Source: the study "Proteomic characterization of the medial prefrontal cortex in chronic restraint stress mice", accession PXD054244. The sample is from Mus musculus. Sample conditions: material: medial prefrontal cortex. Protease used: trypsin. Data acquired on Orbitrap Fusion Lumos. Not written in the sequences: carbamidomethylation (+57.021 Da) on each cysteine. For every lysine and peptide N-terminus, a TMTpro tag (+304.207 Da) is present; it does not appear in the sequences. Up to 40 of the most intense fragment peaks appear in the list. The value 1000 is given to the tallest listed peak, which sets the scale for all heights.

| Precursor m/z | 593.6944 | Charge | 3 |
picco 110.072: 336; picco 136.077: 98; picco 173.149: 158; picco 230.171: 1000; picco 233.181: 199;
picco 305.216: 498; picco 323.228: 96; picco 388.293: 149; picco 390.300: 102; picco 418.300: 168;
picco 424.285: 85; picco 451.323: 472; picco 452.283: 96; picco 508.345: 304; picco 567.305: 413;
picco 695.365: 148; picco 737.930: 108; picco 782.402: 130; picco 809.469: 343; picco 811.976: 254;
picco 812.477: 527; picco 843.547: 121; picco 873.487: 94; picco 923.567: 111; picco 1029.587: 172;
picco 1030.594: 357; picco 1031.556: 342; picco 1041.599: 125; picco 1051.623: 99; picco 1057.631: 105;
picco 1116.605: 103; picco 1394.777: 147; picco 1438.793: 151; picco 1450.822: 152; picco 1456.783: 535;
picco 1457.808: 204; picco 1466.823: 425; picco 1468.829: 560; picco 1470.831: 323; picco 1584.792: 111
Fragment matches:
* 451.323 = y1 +K
* 508.345 = y2 +G
* 452.283 = b1 +F
* 567.305 = b2 +D
* 695.365 = b3 +Q
* 782.402 = b4 +S
* 424.285 = a1
* 305.216 = intact tag
Matches:
1. FDQSGKGK | 99%
Chemical formula: C61[13C]21H134N14[15N]6O22 | Error: +5.9 ppm | Matched intensity: 22% | Source protein: Tubulin polymerization-promoting protein (Tppp, Q7TQD2) | Organism: Mus musculus | Residues the ladder does not order: G5-K6